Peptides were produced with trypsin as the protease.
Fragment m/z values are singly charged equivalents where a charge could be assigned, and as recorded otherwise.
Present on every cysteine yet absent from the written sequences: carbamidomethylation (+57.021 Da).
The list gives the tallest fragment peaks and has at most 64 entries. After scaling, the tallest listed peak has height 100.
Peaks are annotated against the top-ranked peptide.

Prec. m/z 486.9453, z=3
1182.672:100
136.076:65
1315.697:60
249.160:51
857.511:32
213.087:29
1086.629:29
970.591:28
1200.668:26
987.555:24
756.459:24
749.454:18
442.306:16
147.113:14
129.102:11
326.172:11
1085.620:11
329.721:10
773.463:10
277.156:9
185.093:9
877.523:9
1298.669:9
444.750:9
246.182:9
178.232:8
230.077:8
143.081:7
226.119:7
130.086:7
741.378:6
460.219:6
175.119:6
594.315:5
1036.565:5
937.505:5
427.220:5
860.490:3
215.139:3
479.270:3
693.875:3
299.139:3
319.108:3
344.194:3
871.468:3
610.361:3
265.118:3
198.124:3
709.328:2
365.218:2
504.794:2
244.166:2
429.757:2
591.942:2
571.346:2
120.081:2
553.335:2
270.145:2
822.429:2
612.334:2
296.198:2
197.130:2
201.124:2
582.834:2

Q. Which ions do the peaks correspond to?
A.
| m/z | ion |
|---|---|
| 147.113 | y1 +K |
| 246.182 | y2 +V |
| 442.306 | y4 +PV |
| 571.346 | y5 +E |
| 756.459 | y7 +GK |
| 857.511 | y8 +T |
| 970.591 | y9 +I |
| 1085.620 | y10 +D |
| 1182.672 | y11 +P |
| 277.156 | b2 +YL |
| 444.750 | b8++ |
| 129.102 | y1-H2O |
| 130.086 | y1-NH3 |
| 553.335 | y5-H2O |
| 582.834 | y11-H2O++ |
| 871.468 | b8-NH3 |
| 249.160 | a2 |
| 185.093 | int(PD-CO) |
| 197.130 | int(PV) |
| 213.087 | int(PD) |
| 215.139 | int(IT) |
| 296.198 | int(PVV) |
| 326.172 | int(LPD) |
| 427.220 | int(PDIT) |
| 612.334 | int(PDITGK) |
| 136.076 | immonium Y |

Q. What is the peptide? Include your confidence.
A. YLPDITGKEPVVK, 99%